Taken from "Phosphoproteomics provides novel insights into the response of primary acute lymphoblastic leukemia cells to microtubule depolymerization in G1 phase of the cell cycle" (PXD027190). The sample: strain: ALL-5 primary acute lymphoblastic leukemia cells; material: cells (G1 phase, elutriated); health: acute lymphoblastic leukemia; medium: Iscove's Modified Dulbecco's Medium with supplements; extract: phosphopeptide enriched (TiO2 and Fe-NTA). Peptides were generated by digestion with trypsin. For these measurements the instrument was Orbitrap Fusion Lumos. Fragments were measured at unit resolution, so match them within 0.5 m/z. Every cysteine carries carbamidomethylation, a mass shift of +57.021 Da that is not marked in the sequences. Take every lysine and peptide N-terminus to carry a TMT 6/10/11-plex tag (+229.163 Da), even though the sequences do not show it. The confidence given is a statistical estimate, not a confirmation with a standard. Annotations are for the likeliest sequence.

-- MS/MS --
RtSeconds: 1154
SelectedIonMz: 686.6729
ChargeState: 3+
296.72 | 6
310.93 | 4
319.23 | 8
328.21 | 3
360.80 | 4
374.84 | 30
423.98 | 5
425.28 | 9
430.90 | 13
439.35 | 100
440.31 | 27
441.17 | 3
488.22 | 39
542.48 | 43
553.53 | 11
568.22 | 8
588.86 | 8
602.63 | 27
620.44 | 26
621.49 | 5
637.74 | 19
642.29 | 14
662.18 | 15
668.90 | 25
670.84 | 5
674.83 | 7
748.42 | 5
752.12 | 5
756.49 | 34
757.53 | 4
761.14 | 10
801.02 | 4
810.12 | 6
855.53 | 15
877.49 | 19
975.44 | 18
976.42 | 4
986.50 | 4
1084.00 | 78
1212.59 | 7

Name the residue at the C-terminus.
Arginine, symbol R.

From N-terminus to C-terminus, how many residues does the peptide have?
It has 16 residues.

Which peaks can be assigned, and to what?
- 568.22: y5
- 756.49: y7
- 855.53: y8
- 986.50: y9
- 542.48: y10++
- 1212.59: y11
- 670.84: y12++
- 423.98: b5++
- 975.44: b6
- 602.63: b8++
- 620.44: b4-H3PO4
- 310.93: b4-H3PO4++
- 748.42: b5-H3PO4
- 374.84: b5-H3PO4++
- 877.49: b6-H3PO4
- 439.35: b6-H3PO4++
- 553.53: b8-H3PO4++
- 761.14: b12-H3PO4++
- 801.02: b12-H2O++
- 488.22: b6++ or b7-H3PO4++
- 662.18: y12-H2O++ or y12-NH3++
- 621.49: b4-H3PO4 isotope
- 757.53: y7 isotope
- 976.42: b6 isotope

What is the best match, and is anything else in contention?
ALS[Phospho]HQEPMVSTQPAPR (firm)

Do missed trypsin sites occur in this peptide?
No site was missed.

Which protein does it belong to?
RAS protein activator like-3 (RASAL3, Q86YV0), residues 49 to 64.

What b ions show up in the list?
b5, b6 and b8.

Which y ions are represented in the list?
y5, y7, y8, y9, y10, y11 and y12.